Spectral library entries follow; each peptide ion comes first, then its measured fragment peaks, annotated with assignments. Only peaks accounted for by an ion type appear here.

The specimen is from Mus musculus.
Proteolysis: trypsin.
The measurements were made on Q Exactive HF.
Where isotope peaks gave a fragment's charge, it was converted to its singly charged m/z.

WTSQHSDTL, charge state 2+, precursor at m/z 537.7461
159.092 100 Imm-W
215.139 8 y2-18
233.150 15 y2
260.139 9 a2
288.134 9 b2
330.166 3 y3-18
335.146 3 internal SQH-18
340.127 12 internal HSD
353.157 8 internal SQH
355.649 2 b6-17^2+
440.189 7 internal SQHS
441.174 5 internal HSDT
454.205 2 internal TSQH
554.255 4 y5-18
572.267 25 y5
623.260 2 b5-17
710.287 2 b6-17
769.348 4 y7-18
787.358 34 y7
825.317 36 b7-17
842.342 7 b7
870.394 7 y8-18
888.408 47 y8
926.365 10 b8-17
943.394 4 b8
Probability correct: 0.99

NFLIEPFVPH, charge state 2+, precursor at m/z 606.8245
156.076 7 y1
199.180 7 internal LI-28
227.175 5 internal LI
234.124 57 a2
235.118 20 y2-18
245.128 7 internal PF
253.129 100 y2
261.159 7 internal FL
262.118 35 b2
375.202 62 b3
596.319 21 y5
Probability correct: 0.98